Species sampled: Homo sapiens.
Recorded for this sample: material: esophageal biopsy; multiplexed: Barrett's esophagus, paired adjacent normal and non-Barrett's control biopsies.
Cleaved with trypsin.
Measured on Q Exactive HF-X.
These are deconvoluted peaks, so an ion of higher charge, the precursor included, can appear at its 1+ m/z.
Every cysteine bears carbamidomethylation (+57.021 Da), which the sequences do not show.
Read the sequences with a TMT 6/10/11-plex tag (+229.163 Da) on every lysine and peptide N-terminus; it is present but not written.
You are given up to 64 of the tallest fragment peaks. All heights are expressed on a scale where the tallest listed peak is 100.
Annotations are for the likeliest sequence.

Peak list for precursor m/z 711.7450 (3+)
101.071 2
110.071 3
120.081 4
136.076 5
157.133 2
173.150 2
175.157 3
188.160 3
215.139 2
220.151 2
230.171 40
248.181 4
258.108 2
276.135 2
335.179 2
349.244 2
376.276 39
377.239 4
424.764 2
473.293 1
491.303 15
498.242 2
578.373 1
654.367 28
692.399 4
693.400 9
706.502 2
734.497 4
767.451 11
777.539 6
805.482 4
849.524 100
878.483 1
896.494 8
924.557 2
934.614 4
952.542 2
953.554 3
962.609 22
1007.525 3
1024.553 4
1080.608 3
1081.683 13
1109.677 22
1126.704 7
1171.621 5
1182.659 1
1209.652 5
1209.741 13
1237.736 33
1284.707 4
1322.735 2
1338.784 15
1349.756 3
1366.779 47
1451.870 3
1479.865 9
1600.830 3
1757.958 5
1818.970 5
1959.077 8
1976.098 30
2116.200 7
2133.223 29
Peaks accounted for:
| m/z | ion |
|---|---|
| 376.276 | y1 |
| 491.303 | y2 |
| 654.367 | y3 |
| 767.451 | y4 |
| 896.494 | y5 |
| 1024.553 | y6 |
| 1171.621 | y7 |
| 1284.707 | y8 |
| 377.239 | b1 |
| 734.497 | b2 |
| 849.524 | b3 |
| 962.609 | b4 |
| 1109.677 | b5 |
| 1237.736 | b6 |
| 1366.779 | b7 |
| 1479.865 | b8 |
| 1757.958 | b10 |
| 473.293 | y2-H2O |
| 878.483 | y5-H2O |
| 1007.525 | y6-NH3 |
| 1349.756 | b7-NH3 |
| 349.244 | a1 |
| 706.502 | a2 |
| 934.614 | a4 |
| 1081.683 | a5 |
| 1209.741 | a6 |
| 1338.784 | a7 |
| 1451.870 | a8 |
| 2133.223 | prec |
| 258.108 | int(QE) |
| 276.135 | int(FQ) |
| 101.071 | imm. Q |
| 120.081 | imm. F |
| 136.076 | imm. Y |
| 230.171 | tag ion |
Leading candidate: FKDIFQEIYDK (prob. 0.99)
Mods: only the fixed ones | Chemical formula: C93[13C]12H160N17[15N]3O26 | Calculated mass: 2132.2126 Da | Intensity explained: 80% | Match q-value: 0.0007 | Observed mass: 2132.213 Da | Stretches of unproven order: none